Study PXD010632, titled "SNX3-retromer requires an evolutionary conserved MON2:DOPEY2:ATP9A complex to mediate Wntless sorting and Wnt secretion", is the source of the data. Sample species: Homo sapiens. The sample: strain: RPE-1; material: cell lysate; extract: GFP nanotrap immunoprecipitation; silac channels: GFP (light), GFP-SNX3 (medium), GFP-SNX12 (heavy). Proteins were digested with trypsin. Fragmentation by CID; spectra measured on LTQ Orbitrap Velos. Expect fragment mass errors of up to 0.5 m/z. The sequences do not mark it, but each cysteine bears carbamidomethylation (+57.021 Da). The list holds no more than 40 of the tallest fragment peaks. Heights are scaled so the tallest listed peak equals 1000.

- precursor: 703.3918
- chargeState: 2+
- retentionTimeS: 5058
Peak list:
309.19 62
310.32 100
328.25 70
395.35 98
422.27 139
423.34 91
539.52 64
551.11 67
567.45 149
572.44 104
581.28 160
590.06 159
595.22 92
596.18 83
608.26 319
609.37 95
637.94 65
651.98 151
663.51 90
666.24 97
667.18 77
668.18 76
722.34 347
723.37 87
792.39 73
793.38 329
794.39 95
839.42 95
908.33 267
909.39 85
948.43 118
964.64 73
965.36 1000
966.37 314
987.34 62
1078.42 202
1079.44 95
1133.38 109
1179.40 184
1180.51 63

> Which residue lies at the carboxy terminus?
Arginine (R)

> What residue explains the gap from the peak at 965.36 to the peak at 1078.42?
Peak-to-peak difference 113.06; matches leucine or isoleucine (L/I), residue mass 113.08.

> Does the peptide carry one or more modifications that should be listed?
Yes, the peptide has a heavy SILAC label on R13.

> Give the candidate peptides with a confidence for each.
LLTIGDANGEIQR(+6)
P(correct): 0.99
Also possible: n/a

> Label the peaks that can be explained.
y2 = 309.19 | y3 = 422.27 | y4 = 551.11 | y5 = 608.26 | y6 = 722.34 | y7 = 793.38 | y8 = 908.33 | y9 = 965.36 | y10 = 1078.42 | y11 = 1179.40 | b3 = 328.25 | y9-17 = 948.43 | y11-18^2 = 581.28 | y12-18^2 = 637.94 | b6-18 = 595.22 | b7-18 = 666.24 | y5 M+1 = 609.37 | y6 M+1 = 723.37 | y7 M+1 = 794.39 | y8 M+1 = 909.39 | y9 M+1 = 966.37 | y10 M+1 = 1079.44 | y11 M+1 = 1180.51